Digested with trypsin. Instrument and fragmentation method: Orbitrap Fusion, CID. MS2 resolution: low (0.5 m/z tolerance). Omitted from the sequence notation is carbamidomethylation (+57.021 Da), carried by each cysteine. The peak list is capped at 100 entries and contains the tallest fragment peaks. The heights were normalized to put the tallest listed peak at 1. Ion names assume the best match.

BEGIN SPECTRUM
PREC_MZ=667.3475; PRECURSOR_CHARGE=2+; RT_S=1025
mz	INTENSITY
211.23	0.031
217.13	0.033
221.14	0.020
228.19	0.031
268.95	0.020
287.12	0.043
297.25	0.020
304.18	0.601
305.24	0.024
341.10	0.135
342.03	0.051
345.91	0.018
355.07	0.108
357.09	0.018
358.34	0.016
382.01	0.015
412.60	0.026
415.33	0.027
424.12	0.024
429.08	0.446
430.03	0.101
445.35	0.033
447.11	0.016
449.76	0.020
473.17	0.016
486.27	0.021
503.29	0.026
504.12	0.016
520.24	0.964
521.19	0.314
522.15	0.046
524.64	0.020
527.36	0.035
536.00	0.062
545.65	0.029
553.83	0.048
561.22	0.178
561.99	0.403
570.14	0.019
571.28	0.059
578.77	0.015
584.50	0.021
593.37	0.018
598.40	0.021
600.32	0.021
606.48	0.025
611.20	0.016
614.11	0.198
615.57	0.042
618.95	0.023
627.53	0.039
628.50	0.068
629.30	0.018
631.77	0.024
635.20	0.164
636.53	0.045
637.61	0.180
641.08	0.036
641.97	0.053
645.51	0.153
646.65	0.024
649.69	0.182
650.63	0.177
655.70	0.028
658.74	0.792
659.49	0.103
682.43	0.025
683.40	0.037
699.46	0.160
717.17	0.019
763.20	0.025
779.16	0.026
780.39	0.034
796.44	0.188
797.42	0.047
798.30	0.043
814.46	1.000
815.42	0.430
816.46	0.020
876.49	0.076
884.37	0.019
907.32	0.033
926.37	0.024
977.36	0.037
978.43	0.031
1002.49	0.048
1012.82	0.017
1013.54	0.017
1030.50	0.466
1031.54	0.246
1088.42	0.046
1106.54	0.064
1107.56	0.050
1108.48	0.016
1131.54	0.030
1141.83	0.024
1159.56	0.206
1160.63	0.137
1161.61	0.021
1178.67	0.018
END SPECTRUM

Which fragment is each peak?
814.46 → b7
520.24 → y4
658.74 → p-H2O++
304.18 → y2
1030.50 → b9
815.42 → b7 isotope
521.19 → y4 isotope
1031.54 → b9 isotope
1159.56 → b10
796.44 → b7-H2O
635.20 → y5
699.46 → b6
1160.63 → b10 isotope
876.49 → y7
1106.54 → y9
571.28 → b5
1107.56 → y9 isotope
1002.49 → a9
287.12 → y2-NH3
228.19 → b2
211.23 → b2-NH3
1131.54 → a10
503.29 → y4-NH3
682.43 → b6-NH3

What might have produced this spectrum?
ARETLKDSEER
Confidence: 99%